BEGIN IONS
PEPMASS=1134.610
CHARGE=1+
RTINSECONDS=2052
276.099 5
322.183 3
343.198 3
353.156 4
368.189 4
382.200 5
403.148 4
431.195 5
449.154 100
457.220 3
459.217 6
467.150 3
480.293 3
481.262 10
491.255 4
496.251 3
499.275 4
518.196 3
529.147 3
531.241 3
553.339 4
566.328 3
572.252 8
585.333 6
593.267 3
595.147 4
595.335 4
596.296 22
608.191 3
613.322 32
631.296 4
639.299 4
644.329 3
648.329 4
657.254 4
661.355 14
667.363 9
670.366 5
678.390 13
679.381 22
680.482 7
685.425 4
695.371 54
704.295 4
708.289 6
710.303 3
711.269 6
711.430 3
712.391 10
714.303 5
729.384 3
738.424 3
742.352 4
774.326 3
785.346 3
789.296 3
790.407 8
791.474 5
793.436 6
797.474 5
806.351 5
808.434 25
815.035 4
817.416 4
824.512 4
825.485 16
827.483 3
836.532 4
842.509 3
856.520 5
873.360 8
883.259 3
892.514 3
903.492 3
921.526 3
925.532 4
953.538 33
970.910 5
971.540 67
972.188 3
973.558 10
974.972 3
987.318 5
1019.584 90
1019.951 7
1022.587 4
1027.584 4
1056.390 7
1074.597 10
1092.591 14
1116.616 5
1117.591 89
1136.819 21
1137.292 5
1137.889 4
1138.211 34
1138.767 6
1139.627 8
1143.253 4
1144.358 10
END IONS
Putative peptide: DVIERVIQY (prob. 0.99)
Mods: none
Calculated monoisotopic mass: 1133.6081 Da
Intensity explained: 42%
Cleavages seen: 6 of 8
From protein: Nipped-B-like protein (NIPBL, Q6KC79)
Protein's organism: Homo sapiens
Neutral mass: 1133.603 Da
Stretches of unproven order: V2-E4
Assignments: 457.220 [b4] | 585.333 [a5] | 595.335 [b5-H2O] | 596.296 [b5-NH3] | 613.322 [b5] | 661.355 [y5-NH3] | 678.390 [y5] | 695.371 [b6-NH3] | 712.391 [b6] | 790.407 [y6-NH3] | 797.474 [a7] | 808.434 [b7-NH3] | 825.485 [b7] | 903.492 [y7-NH3] | 925.532 [a8] | 953.538 [b8] | 1019.584 [y8] | 1116.616 [prec-H2O] | 1117.591 [prec-NH3]

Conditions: Sample from Homo sapiens. Sample details: material: pleural effusion cells; clinical group: epithelioid malignant pleural mesothelioma; extract: HLA class I peptides (W6/32 immunoprecipitation). No enzymatic digestion preceded the measurement of these peptides. The mass spectrometer was Bruker Daltonics timsTOF series.